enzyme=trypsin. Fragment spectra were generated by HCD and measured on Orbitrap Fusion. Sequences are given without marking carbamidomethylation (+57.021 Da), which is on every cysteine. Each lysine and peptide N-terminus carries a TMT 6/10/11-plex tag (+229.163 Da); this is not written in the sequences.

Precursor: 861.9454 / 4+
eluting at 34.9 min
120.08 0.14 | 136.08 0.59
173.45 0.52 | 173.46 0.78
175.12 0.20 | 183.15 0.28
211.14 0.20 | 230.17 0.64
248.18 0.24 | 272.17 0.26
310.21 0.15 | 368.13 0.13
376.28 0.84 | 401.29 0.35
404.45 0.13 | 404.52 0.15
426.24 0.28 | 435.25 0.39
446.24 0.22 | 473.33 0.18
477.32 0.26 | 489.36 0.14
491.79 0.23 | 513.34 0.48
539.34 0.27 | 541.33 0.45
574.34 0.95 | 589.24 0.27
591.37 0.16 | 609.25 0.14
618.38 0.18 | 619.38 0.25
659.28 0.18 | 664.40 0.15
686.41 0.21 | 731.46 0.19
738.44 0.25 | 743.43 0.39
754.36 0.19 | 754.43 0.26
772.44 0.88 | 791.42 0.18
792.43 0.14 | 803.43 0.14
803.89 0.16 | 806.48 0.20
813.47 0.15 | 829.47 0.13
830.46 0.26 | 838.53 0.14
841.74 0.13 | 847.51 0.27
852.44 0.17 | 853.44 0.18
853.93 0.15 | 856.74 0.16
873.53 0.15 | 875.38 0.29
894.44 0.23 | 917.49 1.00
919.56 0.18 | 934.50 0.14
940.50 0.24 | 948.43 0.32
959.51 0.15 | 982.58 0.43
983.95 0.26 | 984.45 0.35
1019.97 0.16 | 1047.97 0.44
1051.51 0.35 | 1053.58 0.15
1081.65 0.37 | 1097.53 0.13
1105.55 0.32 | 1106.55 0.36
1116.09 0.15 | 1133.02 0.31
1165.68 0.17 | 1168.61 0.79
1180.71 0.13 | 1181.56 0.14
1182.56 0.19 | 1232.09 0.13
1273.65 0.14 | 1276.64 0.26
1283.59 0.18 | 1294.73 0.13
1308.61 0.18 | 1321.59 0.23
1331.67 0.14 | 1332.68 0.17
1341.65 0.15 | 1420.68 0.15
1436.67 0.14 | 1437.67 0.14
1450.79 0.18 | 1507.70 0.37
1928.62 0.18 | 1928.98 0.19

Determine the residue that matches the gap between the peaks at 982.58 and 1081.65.
Measured gap 99.07 versus residue mass 99.07: a match to valine (V).

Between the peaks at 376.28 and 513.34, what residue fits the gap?
With a residue mass of 137.06, histidine (H) matches the gap of 137.06.

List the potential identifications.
{"SGTVPTPLVVGLGAACEVAQQEMEYDHK": "99%"}

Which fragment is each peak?
376.28 = y1 +K; 513.34 = y2 +H; 791.42 = y4 +YD; 1051.51 = y6 +ME; 1308.61 = y8 +QE; 1436.67 = y9 +Q; 1507.70 = y10 +A; 754.36 = y10²⁺; 803.89 = y11²⁺ +V; 948.43 = y13²⁺ +CE; 983.95 = y14²⁺ +A; 1047.97 = y16²⁺ +GA; 1133.02 = y18²⁺ +GL; 1182.56 = y19²⁺ +V; 1232.09 = y20²⁺ +V; 574.34 = b4; 772.44 = b6 +PT; 982.58 = b8 +PL; 1081.65 = b9 +V; 1180.71 = b10 +V; 754.43 = b6-H2O; 310.21 = int PLV; 136.08 = immonium Y; 230.17 = cleaved tag; 984.45 = y14²⁺ isotope; 1437.67 = y9 isotope

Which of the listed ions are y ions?
y1, y2, y4, y6, y8, y9, y10, y11, y13, y14, y16, y18, y19 and y20.